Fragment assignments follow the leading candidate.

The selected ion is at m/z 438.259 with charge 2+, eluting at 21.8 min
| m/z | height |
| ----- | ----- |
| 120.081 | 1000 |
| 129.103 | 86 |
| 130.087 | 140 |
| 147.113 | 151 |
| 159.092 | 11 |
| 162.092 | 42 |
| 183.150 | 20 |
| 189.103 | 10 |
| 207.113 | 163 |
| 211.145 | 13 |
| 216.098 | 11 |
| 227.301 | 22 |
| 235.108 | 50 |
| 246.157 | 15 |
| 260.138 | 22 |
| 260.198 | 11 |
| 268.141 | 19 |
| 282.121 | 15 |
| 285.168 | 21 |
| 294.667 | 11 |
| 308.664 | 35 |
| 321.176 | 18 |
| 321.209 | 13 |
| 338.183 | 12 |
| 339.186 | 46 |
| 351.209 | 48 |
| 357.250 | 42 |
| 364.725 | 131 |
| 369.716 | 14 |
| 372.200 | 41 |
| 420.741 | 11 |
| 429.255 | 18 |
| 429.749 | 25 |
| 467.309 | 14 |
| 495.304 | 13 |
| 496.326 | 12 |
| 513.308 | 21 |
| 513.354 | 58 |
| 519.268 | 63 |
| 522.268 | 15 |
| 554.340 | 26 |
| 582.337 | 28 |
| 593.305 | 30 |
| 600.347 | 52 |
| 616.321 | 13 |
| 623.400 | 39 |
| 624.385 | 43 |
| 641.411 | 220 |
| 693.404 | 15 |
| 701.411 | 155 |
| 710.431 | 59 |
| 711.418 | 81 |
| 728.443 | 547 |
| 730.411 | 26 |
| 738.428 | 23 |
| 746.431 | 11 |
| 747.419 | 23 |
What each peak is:
120.08: immonium F
728.44: y6+
641.41: y5+
207.11: a2+
147.11: y1+
130.09: y1-NH3+
364.73: y6++
129.10: y1-H2O+
711.42: y6-NH3+
519.27: b4+
710.43: y6-H2O+
513.35: y4+
235.11: b2+
624.39: y5-NH3+
357.25: y3+
372.20: internal SQR
308.66: b5++
429.75: p-NH3++
260.14: b4++
285.17: internal QR
183.15: internal PI-CO
429.26: p-H2O++
321.21: y5++
616.32: b5+
211.15: internal PI
495.30: internal QRPI
496.33: y4-NH3+
260.20: y2+
216.10: internal SQ
Proposed peptide: FSQRPIK (confidence 0.99)
Mods: none; Theoretical neutral mass: 874.5025 Da; Intensity explained: 80%; Cleavages seen: 6 of 6; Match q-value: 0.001

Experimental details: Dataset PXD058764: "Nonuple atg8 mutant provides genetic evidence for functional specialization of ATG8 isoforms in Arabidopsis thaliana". Biological source: Arabidopsis thaliana. Experimental condition: strain: Col-0; material: seedlings, 7-day-old; extract: streptavidin pull-down of biotinylated proteins, on-bead trypsin digest. Proteins were cut into peptides with trypsin. The instrument was Orbitrap Exploris 480, and the fragmentation method was HCD.